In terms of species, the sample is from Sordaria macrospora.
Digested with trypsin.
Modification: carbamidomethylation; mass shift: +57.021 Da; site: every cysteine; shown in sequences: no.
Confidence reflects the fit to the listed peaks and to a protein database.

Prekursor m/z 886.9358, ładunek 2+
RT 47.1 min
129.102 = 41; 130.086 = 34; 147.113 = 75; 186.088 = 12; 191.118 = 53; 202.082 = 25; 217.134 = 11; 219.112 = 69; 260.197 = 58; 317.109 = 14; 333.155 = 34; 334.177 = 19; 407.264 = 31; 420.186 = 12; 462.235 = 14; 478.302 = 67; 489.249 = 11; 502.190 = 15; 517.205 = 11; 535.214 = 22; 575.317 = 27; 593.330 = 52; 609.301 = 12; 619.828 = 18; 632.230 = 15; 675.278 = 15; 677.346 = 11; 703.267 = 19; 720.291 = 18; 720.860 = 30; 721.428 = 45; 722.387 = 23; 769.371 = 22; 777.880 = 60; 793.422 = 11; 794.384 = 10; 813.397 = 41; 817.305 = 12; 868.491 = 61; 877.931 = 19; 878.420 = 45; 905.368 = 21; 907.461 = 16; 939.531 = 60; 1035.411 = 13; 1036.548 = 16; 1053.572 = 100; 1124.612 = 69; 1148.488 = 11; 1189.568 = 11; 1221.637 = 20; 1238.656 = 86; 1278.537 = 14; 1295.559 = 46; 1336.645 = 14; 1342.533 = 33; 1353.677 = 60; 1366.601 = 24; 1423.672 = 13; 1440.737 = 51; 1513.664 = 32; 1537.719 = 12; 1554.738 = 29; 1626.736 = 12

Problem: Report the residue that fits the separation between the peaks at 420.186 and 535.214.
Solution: The step is 115.028; aspartate (D) has residue mass 115.027 and matches it.

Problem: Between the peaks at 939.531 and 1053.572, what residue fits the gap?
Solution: It works out to 114.041, which fits asparagine (N) (residue mass 114.043).

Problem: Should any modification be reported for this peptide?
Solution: No modifications to list.

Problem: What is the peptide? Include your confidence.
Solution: FANSDNANAFKDAFIK
Assignment confidence: 99%

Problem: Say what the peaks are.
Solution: 147.11 -> y1 | 260.20 -> y2 | 407.26 -> y3 | 478.30 -> y4 | 593.33 -> y5 | 721.43 -> y6 | 868.49 -> y7 | 939.53 -> y8 | 1053.57 -> y9 | 1124.61 -> y10 | 1238.66 -> y11 | 619.83 -> y11²⁺ | 1353.68 -> y12 | 677.35 -> y12²⁺ | 720.86 -> y13²⁺ | 1554.74 -> y14 | 777.88 -> y14²⁺ | 813.40 -> y15²⁺ | 219.11 -> b2 | 333.16 -> b3 | 420.19 -> b4 | 535.21 -> b5 | 720.29 -> b7 | 905.37 -> b9 | 1295.56 -> b12 | 1366.60 -> b13 | 1513.66 -> b14 | 1626.74 -> b15 | 129.10 -> y1-H2O | 130.09 -> y1-NH3 | 575.32 -> y5-H2O | 1036.55 -> y9-NH3 | 1221.64 -> y11-NH3 | 1336.65 -> y12-NH3 | 1423.67 -> y13-NH3 | 1537.72 -> y14-NH3 | 769.37 -> y14-NH3²⁺ | 517.21 -> b5-H2O | 632.23 -> b6-NH3 | 703.27 -> b7-NH3 | 817.31 -> b8-NH3 | 1035.41 -> b10-NH3 | 1278.54 -> b12-NH3 | 191.12 -> a2 | 877.93 -> prec-H2O²⁺ | 878.42 -> prec-NH3²⁺ | 186.09 -> int(AN) | 202.08 -> int(NS) | 317.11 -> int(NSD) | 462.24 -> int(AFKD)

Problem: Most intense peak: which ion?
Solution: mz=1053.572; ion=y9; description=the last 9 residues (NAFKDAFIK), charge 1+

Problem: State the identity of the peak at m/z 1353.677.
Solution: m/z 1353.677 is y12: the last 12 residues (DNANAFKDAFIK), charge 1+.

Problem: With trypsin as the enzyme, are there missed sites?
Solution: Cleavage did not occur after K11; the total is 1.